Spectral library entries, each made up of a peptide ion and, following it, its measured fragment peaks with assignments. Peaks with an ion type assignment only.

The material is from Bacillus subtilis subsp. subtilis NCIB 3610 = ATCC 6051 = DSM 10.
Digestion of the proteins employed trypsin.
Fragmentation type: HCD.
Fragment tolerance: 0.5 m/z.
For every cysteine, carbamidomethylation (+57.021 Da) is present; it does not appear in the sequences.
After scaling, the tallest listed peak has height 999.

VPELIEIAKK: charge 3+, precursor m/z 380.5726
257.18 : 154 = y2-H2O, 326.20 : 82 = b3, 346.25 : 403 = y3, 347.69 : 707 = y9+++, 411.25 : 73 = a4, 421.23 : 999 = b4-H2O, 439.21 : 118 = b4, 459.27 : 328 = y4, 460.25 : 79 = y4 13C, 520.86 : 549 = y9++,
588.28 : 293 = y5, 589.30 : 69 = y5 13C, 701.38 : 200 = y6, 702.33 : 70 = y6 13C, 814.42 : 250 = y7, 815.54 : 130 = y7 13C, 943.50 : 139 = y8, 944.48 : 78 = y8 13C
How sure: 99%

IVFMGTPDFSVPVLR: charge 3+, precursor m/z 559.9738
213.11 : 194 = b2, 242.88 : 246 = y4++, 288.16 : 53 = y2, 360.21 : 130 = b3, 361.22 : 35 = b3 13C, 387.25 : 101 = y3, 431.19 : 36 = b8++, 484.25 : 999 = y4, 485.25 : 159 = y4 13C, 515.24 : 74 = y9++,
583.45 : 99 = y5, 631.20 : 80 = b6-H2O, 649.25 : 83 = b6, 670.33 : 161 = y6, 671.39 : 48 = y6 13C, 817.45 : 73 = y7, 861.35 : 36 = b8, 1029.47 : 73 = y9, 1077.48 : 55 = b10-H2O
How sure: 99%